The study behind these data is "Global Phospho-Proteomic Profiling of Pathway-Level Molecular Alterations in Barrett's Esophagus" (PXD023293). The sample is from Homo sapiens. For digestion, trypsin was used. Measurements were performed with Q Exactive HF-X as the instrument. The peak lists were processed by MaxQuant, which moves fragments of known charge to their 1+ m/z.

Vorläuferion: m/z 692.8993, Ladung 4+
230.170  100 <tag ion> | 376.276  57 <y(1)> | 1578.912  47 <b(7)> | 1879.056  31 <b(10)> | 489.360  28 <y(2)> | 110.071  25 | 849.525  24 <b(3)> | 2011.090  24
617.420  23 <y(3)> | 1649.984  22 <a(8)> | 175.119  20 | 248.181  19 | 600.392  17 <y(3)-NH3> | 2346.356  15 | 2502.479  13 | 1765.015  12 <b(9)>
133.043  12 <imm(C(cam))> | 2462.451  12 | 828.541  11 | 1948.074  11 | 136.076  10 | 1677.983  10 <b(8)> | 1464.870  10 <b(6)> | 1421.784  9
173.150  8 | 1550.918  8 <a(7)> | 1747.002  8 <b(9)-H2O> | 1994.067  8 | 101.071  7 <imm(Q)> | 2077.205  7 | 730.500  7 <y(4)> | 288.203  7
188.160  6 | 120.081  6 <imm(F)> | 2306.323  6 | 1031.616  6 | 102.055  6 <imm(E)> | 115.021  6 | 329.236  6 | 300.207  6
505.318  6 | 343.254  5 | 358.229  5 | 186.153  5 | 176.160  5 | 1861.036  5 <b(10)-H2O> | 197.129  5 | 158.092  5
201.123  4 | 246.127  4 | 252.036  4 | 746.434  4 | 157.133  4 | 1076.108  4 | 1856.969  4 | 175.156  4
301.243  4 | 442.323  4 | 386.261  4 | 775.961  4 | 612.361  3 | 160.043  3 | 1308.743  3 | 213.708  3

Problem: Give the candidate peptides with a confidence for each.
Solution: (tmt)-K(tmt)FDEK(tmt)ENVSNC(cam)IQLK(tmt)
Estimated probability: 99%

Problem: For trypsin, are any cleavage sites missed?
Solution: 2, namely after K1 and K5.